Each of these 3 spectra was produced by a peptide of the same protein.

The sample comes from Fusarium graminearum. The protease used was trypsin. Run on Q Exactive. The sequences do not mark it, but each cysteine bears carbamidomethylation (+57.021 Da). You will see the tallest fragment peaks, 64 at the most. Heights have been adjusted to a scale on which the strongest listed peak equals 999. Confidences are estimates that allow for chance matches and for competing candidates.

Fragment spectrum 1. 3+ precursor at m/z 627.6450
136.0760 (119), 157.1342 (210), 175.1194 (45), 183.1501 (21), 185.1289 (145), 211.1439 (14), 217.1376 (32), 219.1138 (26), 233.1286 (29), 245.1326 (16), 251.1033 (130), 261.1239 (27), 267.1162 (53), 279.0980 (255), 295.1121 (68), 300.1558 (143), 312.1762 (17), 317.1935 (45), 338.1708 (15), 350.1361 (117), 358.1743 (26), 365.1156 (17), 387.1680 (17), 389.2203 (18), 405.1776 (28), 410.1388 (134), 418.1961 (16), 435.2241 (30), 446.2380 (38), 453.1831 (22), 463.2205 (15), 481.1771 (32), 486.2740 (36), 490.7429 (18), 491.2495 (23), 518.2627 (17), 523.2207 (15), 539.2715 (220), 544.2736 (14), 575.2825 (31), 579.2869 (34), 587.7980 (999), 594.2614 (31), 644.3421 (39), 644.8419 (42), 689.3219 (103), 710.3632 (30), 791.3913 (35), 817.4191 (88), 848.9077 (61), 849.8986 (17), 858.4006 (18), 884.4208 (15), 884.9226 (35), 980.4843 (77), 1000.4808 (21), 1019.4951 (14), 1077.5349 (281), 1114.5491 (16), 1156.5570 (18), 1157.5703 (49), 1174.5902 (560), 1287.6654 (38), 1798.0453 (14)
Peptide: LADYMLPPYKNEEAAR [0.99]
Assignments:
  136.08 imm. Y
  157.13 a2+
  175.12 y1+
  183.15 internal-LP-CO
  185.13 b2+
  211.14 internal-LP
  217.14 internal-ML-CO
  233.13 internal-PY-CO
  245.13 internal-ML
  251.10 internal-DY-CO
  261.12 internal-PY
  267.12 internal-YM-CO
  279.10 internal-DY
  295.11 internal-YM
  300.16 b3+
  317.19 y3+
  350.14 internal-ADY
  358.17 internal-PPY
  389.22 internal-PYK
  410.14 internal-DYM
  435.22 a4+
  446.24 y4+
  463.22 b4+
  481.18 internal-ADYM
  486.27 internal-PPYK
  490.74 y8++
  523.22 internal-DYML
  539.27 y9++
  575.28 y5+
  579.29 y10-NH3++
  587.80 y10++
  594.26 b5+
  644.34 y11++
  644.84 y11++ isotope
  689.32 y6+
  791.39 y13++
  817.42 y7+
  848.91 y14++
  884.42 y15++
  980.48 y8+
  1077.53 y9+
  1157.57 y10-NH3+
  1174.59 y10+
  1287.67 y11+

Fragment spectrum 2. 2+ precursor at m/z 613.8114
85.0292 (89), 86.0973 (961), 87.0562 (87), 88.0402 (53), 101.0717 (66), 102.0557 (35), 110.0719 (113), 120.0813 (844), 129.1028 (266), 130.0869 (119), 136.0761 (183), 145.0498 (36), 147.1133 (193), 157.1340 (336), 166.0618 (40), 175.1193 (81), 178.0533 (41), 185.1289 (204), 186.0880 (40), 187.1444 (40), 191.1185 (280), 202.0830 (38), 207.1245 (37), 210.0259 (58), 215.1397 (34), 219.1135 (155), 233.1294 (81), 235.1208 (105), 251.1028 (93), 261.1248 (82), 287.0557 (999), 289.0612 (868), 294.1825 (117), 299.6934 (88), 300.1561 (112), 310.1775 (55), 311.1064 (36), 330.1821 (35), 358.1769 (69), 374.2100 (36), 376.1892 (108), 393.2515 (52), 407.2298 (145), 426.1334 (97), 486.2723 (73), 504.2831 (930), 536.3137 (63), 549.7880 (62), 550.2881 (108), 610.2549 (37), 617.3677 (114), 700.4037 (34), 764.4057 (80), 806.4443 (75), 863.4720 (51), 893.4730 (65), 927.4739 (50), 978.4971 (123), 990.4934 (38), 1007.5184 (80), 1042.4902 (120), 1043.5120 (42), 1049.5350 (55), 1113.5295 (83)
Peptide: LADYM[Oxidation]LPPYK [0.99]
Assignments:
  86.10 imm. L/I
  88.04 imm. D
  129.10 y1-H2O+
  130.09 y1-NH3+
  136.08 imm. Y
  147.11 y1+
  157.13 a2+
  185.13 b2+
  300.16 b3+
  310.18 y2+
  358.18 internal-PPY
  407.23 y3+
  426.13 internal-DYM[Oxidation]
  486.27 y4-H2O+
  504.28 y4+
  610.25 b5+
  617.37 y5+
  700.40 y6-CH4SO+
  764.41 y6+
  863.47 y7-CH4SO+
  927.47 y7+
  978.50 y8-CH4SO+
  1042.49 y8+
  1049.54 y9-CH4SO+
  1113.53 y9+

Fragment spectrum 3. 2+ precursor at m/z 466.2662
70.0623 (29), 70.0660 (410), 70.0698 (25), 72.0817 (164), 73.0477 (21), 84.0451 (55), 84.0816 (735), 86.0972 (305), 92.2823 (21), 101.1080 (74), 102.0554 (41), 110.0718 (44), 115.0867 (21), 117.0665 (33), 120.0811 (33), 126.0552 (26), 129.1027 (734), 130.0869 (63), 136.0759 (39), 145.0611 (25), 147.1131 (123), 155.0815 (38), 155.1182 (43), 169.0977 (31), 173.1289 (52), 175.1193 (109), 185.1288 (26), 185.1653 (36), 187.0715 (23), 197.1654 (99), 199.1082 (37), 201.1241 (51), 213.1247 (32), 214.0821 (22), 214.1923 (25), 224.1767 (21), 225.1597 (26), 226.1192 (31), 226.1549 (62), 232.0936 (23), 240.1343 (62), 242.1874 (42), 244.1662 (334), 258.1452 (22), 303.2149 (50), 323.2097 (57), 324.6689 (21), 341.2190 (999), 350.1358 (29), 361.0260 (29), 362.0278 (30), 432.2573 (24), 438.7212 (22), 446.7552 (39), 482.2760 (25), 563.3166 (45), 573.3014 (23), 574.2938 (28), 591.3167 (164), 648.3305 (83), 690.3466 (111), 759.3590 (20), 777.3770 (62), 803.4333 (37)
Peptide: KIAYDPPK [0.99]
Assignments:
  70.07 imm. P
  84.08 imm. K-NH3
  86.10 imm. L/I
  101.11 a1+
  129.10 y1-H2O+
  130.09 y1-NH3+
  136.08 imm. Y
  147.11 y1+
  185.13 internal-IA
  214.19 a2+
  224.18 b2-H2O+
  225.16 b2-NH3+
  226.15 y2-H2O+
  242.19 b2+
  244.17 y2+
  323.21 y3-H2O+
  341.22 y3+
  350.14 internal-AYD
  563.32 a5+
  573.30 b5-H2O+
  574.29 b5-NH3+
  591.32 b5+
  690.35 y6+
  803.43 y7+

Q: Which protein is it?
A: quinol--cytochrome-c reductase (FUG_LOCUS145488, A0A4E9DXK9, Gibberella zeae).

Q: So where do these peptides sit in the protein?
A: LADYMLPPYK (200-209), LADYMLPPYKNEEAAR (200-215), KIAYDPPK (348-355).

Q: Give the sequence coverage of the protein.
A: Sequence coverage: 24/361 residues, 7%.